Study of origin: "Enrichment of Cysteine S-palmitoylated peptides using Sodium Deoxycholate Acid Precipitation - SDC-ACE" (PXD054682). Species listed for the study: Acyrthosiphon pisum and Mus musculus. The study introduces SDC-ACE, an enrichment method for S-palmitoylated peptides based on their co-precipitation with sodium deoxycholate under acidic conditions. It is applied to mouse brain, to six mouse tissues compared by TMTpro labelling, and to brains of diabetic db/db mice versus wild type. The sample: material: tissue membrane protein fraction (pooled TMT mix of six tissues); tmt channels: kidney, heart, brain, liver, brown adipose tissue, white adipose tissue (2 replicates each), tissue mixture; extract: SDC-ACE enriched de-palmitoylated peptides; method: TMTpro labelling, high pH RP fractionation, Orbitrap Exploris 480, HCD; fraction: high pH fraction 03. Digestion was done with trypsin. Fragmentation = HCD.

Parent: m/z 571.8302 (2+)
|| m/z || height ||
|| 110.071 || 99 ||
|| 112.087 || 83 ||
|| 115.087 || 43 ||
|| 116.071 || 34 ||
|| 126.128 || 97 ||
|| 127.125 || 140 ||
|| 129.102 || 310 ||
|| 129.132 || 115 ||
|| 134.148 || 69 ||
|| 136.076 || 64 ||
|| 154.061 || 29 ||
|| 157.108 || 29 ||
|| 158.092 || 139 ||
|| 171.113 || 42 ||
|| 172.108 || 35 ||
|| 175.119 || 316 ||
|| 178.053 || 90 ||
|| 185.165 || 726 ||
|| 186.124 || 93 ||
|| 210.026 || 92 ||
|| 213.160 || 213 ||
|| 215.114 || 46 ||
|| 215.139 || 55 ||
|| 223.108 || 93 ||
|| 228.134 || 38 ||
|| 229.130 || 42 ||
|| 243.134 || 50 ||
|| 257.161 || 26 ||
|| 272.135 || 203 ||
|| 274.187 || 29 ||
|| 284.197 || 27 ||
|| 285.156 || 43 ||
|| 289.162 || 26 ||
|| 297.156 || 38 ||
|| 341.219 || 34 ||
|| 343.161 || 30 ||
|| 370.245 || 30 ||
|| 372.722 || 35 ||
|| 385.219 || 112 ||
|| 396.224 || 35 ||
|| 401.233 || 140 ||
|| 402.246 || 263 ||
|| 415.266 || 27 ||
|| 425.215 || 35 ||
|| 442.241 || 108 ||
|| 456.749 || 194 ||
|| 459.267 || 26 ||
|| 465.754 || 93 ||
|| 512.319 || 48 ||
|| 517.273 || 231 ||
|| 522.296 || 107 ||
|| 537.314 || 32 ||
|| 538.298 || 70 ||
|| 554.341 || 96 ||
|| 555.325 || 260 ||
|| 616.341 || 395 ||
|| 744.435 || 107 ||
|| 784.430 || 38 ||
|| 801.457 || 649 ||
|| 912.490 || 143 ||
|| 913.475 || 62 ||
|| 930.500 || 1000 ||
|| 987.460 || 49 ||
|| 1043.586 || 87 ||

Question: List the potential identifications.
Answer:
* VIEGKVDQVR - 99%

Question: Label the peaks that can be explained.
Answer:
mz,ion
112.09,R-NH3 immonium
157.11,y1-H2O
158.09,y1-NH3
175.12,y1
185.17,a2
186.12,internal-GK
213.16,b2
215.14,internal-IE-CO
228.13,internal-QV
243.13,internal-IE
257.16,y2-NH3
274.19,y2
343.16,internal-VDQ
372.72,y6++
385.22,y3-NH3
401.23,y7++
402.25,y3
456.75,y8-H2O++
465.75,y8++
517.27,y4
522.30,y9++
616.34,y5
744.44,y6
784.43,y7-NH3
801.46,y7
912.49,y8-H2O
913.48,y8-NH3
930.50,y8
1043.59,y9

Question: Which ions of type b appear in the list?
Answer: b2.

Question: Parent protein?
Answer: Phospholipid-transporting ATPase IH (Atp11a, P98197, Mus musculus), residues 588 to 597; number of other genes with the same peptide: 1.

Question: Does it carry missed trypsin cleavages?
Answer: Total missed: 1 (after K5).

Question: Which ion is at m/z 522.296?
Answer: m/z 522.296 is assigned as y9++, that is, the last 9 residues (IEGKVDQVR), charge 2+.